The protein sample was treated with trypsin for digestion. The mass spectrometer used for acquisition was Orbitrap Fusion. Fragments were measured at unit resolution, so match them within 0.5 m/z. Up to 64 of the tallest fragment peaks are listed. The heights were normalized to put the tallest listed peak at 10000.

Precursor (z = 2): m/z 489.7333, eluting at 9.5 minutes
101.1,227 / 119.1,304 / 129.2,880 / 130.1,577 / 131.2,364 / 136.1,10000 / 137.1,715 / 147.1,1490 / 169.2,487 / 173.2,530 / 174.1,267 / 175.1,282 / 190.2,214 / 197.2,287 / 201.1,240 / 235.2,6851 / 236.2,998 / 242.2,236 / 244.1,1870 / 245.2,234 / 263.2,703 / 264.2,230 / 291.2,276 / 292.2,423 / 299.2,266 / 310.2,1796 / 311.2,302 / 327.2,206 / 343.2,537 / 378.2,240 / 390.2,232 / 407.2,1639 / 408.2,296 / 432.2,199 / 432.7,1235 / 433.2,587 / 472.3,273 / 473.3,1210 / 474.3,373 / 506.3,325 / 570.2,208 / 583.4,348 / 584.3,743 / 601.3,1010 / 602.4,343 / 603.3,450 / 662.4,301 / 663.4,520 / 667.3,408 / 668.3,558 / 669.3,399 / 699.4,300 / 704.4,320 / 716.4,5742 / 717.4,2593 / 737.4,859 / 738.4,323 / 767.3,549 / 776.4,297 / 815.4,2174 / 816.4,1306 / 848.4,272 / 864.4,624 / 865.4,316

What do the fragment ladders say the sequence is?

A precursor at m/z 489.7333 with charge 2+ means a neutral mass of 977.452 Da.

Take water plus a proton (19.018) as the start and read the y series from the C-terminus:
y1 147.1: +128.1 = K/Q
y2 310.2: +163.1 = Y
y3 473.3: +163.1 = Y
y4 601.3: +128.0 = K/Q
y5 716.4: +115.1 = D
y6 815.4: +99.0 = V
End of the y ladder to MH+: 163.1 = Y

Reading from the N-terminal end, the b series starts at a proton (1.007):
b2 263.2: +262.2 = a gap that may be D + F, or D + M(+15.99), or M + M, or V + Y (this step gives no order)
b3 378.2: +115.0 = D
b4 506.3: +128.1 = K/Q
Taking water and the last b ion from MH+ leaves 454.1 = a gap, not read here

Peptide matched to the spectrum: YVDQYYK, computed mass 977.449 Da. The mass differences alone cannot distinguish K from Q.

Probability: 99%
Ion assignments:
- y1-H2O, 129.2
- y1, 147.1
- a2, 235.2
- b2, 263.2
- y2-H2O, 292.2
- y2, 310.2
- b3, 378.2
- y3, 473.3
- y3 isotope, 474.3
- b4, 506.3
- y4-H2O, 583.4
- y4-NH3, 584.3
- y4, 601.3
- y4 isotope, 602.4
- y5-NH3, 699.4
- y5, 716.4
- y5 isotope, 717.4
- y6, 815.4
- y6 isotope, 816.4